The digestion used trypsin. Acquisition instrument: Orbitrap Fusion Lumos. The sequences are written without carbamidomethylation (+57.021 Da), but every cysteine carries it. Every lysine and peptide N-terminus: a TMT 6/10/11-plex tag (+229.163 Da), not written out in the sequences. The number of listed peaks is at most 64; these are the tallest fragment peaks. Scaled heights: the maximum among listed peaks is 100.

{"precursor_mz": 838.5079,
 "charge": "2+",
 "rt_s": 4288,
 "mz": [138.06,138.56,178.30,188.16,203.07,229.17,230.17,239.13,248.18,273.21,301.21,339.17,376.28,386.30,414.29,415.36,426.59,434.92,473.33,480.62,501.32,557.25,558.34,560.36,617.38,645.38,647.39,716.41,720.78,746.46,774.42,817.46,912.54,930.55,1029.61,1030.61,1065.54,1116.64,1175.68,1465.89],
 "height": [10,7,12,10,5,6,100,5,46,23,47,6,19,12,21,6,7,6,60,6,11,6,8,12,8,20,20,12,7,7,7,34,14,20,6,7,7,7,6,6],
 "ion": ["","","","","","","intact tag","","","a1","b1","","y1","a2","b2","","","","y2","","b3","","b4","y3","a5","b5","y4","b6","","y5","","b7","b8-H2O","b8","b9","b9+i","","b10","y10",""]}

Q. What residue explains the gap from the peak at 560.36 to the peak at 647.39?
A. gap=87.03; residue=serine (S); residue mass=87.03

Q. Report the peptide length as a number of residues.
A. It has 13 residues.

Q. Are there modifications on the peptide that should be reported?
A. Negative.

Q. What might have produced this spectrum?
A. ALSGSATLVSSPK, probability 99%